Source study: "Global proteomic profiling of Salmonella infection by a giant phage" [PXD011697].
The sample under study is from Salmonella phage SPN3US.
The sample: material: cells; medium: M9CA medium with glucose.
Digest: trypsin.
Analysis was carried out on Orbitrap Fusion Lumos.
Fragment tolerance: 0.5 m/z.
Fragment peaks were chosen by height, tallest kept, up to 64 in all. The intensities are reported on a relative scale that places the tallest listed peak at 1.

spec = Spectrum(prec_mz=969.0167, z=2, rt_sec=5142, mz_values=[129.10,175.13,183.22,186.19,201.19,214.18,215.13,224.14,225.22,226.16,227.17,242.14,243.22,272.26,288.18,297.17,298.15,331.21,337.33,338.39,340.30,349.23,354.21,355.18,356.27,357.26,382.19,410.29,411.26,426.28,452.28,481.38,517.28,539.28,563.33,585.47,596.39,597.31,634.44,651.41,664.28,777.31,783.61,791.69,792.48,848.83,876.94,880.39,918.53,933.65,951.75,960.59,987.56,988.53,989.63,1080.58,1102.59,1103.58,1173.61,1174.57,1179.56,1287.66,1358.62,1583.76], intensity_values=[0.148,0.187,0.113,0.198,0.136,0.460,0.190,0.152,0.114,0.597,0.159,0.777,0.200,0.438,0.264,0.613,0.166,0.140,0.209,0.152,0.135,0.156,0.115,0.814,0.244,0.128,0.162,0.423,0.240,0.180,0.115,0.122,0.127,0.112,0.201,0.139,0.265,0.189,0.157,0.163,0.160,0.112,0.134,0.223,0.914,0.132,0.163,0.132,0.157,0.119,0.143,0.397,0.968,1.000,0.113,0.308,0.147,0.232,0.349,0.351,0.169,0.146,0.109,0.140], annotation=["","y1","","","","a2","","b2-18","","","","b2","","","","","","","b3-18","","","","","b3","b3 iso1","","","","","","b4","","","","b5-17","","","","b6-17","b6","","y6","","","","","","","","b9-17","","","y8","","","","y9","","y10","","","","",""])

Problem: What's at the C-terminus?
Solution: Residue: arginine (R).

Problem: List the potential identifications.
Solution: QLLPQAIADPLNSQSWR
Confidence: confident

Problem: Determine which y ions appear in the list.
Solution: y1, y6, y8, y9 and y10.